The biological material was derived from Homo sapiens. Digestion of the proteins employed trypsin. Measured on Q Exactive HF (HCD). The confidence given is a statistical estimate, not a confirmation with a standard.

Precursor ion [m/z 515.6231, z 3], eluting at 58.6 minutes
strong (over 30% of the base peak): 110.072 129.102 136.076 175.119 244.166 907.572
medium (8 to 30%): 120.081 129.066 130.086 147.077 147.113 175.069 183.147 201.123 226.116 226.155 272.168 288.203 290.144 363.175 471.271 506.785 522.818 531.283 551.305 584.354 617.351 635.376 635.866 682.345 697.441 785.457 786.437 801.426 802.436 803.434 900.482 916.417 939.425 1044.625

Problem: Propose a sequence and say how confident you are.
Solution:
* SSTPQHPLLLAQPR, probability 0.99

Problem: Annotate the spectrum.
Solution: 110.072 = imm(H), 147.077 = a(2), 175.069 = b(2), 175.119 = y(1), 272.168 = y(2), 363.175 = int PQH, 471.271 = y(4), 522.818 = y(9)++, 584.354 = y(5), 635.376 = y(11)++, 697.441 = y(6), 907.572 = y(8), 1044.625 = y(9)

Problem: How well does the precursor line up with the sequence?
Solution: The mass error is +0.3 ppm, as the calculated m/z is 515.6230.

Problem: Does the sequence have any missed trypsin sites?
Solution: There are none.